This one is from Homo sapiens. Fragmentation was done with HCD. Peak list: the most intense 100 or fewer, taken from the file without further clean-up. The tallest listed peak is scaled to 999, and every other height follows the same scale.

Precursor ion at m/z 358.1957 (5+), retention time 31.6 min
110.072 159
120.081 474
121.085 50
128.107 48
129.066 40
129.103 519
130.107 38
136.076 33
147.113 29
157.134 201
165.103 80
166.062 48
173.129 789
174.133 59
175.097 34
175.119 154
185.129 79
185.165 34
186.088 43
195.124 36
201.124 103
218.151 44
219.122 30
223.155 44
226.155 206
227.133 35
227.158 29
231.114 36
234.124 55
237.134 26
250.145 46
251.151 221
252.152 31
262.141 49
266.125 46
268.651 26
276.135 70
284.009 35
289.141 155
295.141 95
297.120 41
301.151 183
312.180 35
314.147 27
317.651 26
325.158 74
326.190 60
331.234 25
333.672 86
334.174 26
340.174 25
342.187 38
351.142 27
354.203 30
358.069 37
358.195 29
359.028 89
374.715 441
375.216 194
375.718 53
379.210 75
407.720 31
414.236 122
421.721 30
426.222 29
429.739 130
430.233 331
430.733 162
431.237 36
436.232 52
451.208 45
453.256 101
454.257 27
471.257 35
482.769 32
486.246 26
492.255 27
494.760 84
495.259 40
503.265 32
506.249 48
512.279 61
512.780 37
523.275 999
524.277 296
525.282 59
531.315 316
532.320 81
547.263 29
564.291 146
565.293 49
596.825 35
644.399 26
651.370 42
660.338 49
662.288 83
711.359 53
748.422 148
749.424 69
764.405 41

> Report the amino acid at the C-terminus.
The residue is arginine (R).

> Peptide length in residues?
It contains 15 residues.

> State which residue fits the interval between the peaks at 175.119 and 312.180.
For a gap of 137.061, the match is histidine (H), with residue mass 137.059.

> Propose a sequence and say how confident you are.
SLLHQGQFQPKPNHR
Posterior probability: 99%

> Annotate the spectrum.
[(110.072, "imm. H"), (120.081, "imm. F"), (121.085, "imm. F isotope"), (173.129, "a2"), (174.133, "a2 isotope"), (175.097, "y4³⁺"), (175.119, "y1"), (186.088, "QG internal"), (201.124, "b2"), (223.155, "LH-CO internal"), (226.155, "PK internal"), (227.158, "PK internal isotope"), (250.145, "y6³⁺"), (251.151, "LH internal"), (252.152, "LH internal isotope"), (262.141, "y4²⁺"), (266.125, "HQ internal"), (276.135, "QF internal"), (312.180, "y2"), (314.147, "QGQ internal"), (326.190, "y5²⁺"), (358.195, "parent⁵⁺"), (374.715, "y6²⁺"), (375.216, "y6²⁺ isotope"), (375.718, "y6²⁺ 2nd isotope"), (379.210, "LHQ internal"), (426.222, "y3"), (430.233, "y7-NH3²⁺"), (430.733, "y7-NH3²⁺ isotope"), (431.237, "y7-NH3²⁺ 2nd isotope"), (436.232, "LHQG internal"), (451.208, "HQGQ internal"), (506.249, "y4-NH3"), (512.279, "y8²⁺"), (512.780, "y8²⁺ isotope"), (523.275, "y4"), (524.277, "y4 isotope"), (525.282, "y4 2nd isotope"), (651.370, "y5"), (660.338, "y11-NH3²⁺"), (748.422, "y6"), (749.424, "y6 isotope"), (764.405, "b7")]